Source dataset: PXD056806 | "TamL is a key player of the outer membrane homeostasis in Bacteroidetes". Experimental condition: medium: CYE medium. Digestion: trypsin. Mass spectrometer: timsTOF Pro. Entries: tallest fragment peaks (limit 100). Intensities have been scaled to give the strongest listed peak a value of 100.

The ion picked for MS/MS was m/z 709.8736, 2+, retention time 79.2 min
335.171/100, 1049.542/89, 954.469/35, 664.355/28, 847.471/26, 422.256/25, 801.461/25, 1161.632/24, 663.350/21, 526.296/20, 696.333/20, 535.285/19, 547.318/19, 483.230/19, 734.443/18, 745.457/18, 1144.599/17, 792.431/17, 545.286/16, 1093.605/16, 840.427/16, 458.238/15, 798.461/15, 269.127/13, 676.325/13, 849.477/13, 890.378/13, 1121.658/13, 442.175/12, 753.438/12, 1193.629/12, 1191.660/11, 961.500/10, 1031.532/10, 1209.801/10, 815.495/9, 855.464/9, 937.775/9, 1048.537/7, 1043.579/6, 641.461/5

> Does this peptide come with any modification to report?
No, there is none to report.

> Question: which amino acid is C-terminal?
K = lysine.

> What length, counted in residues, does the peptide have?
13 residues.

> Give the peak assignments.
y3 +MGK 335.171, y5 +SL 535.285, y6 +Q 663.350, y8 +LA 847.471, y10 +NS 1048.537, y11 +L 1161.632, y10-NH3 1031.532, y11-NH3 1144.599, b9-NH3 954.469

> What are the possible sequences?
AWLNSLAQSLMGK
Confidence: 99%